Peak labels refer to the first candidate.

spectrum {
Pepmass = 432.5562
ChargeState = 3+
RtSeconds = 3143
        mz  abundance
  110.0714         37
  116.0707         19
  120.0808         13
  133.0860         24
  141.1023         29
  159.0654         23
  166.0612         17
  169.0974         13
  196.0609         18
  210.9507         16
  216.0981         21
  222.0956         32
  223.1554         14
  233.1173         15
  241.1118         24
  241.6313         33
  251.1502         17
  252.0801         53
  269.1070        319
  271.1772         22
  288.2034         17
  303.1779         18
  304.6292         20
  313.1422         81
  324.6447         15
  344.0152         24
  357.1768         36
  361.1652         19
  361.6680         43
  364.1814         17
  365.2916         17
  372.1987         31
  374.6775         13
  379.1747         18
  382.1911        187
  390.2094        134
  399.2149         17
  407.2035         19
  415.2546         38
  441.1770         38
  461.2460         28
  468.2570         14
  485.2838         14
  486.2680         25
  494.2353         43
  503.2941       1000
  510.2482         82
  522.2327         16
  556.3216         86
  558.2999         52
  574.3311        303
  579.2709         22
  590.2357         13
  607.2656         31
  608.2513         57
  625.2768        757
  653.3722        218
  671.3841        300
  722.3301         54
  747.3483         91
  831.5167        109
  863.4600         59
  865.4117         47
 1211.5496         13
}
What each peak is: y(2) +RL at 288.20 | y(4) +SQ at 503.29 | y(5) +A at 574.33 | y(6) +P at 671.38 | b(2) +MH at 269.11 | b(3) +I at 382.19 | b(4) +Q at 510.25 | b(5) +D at 625.28 | b(5)++ at 313.14 | b(6) +P at 722.33 | b(6)++ at 361.67 | y(2)-NH3 at 271.18 | y(4)-H2O at 485.28 | y(4)-NH3 at 486.27 | y(5)-H2O at 556.32 | y(6)-H2O at 653.37 | b(3)-H2O at 364.18 | b(5)-H2O at 607.27 | b(5)-NH3 at 608.25 | b(5)-NH3++ at 304.63 | a(2) at 241.11 | internal PA-CO at 141.10 | internal PA at 169.10 | internal SQ at 216.10 | internal HI-CO at 223.16 | internal HI at 251.15 | internal IQD at 357.18 | internal SQR at 372.20 | internal HIQD at 494.24 | imm. H at 110.07
Putative IDs: {"MHIQDPASQRL": "99%"}
Modifications: none | Molecular formula: C54H90N18O17S | Calculated mass: 1294.6452 Da | Share of listed intensity explained: 78% | Bonds covered: 7 of 10 | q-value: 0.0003 | From protein: NAD kinase (NADK, O95544) | Organism: Homo sapiens | Measured neutral mass: 1294.647 Da | Order not fixed by the main ion series: M1-H2, S8-Q9, R10-L11

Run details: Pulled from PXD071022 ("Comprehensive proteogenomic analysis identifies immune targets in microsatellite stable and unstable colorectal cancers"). Source organism: Homo sapiens. Recorded for this sample: material: primary tumor tissue (colon); clinical group: colorectal adenocarcinoma; extract: HLA class I peptides (W6/32 immunoprecipitation). The peptides went into the measurement without being digested by a protease. The instrument in this experiment was Orbitrap Ascend.